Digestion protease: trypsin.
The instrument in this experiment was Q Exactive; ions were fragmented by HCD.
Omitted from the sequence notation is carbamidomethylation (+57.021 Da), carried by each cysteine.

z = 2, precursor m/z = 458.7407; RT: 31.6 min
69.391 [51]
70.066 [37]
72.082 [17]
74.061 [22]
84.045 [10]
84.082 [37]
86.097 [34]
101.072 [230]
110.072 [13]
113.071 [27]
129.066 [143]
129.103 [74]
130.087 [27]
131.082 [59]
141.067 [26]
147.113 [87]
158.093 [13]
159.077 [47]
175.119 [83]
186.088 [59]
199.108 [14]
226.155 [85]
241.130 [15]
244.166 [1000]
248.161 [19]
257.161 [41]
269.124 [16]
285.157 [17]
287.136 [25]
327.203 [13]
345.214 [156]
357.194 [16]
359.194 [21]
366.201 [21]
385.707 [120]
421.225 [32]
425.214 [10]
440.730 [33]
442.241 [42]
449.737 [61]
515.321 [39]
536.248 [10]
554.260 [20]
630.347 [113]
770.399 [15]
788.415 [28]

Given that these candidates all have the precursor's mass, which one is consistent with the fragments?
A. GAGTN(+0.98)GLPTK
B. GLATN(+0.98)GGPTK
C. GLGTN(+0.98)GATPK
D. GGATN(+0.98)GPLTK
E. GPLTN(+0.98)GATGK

It's A: GAGTN(+0.98)GLPTK. Matched b and y ion counts: 10 for A, 3 for B, 3 for C, 7 for D and 1 for E.

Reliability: 99%
Peak annotations: 147.113 [y1] | 248.161 [y2] | 345.214 [y3] | 515.321 [y5] | 630.347 [y6] | 366.201 [y7(2+)] | 788.415 [y8] | 129.066 [b2] | 186.088 [b3] | 287.136 [b4] | 129.103 [y1-H2O] | 130.087 [y1-NH3] | 327.203 [y3-H2O] | 357.194 [y7-H2O(2+)] | 770.399 [y8-H2O] | 385.707 [y8-H2O(2+)] | 421.225 [y9-H2O(2+)] | 269.124 [b4-H2O] | 554.260 [b7-H2O] | 101.072 [a2] | 158.093 [a3] | 449.737 [precursor-H2O(2+)] | 131.082 [internal GT-CO] | 141.067 [internal GT-H2O] | 159.077 [internal GT] | 199.108 [internal PT] | 70.066 [imm. P] | 74.061 [imm. T] | 84.082 [imm. K-NH3] | 86.097 [imm. L/I]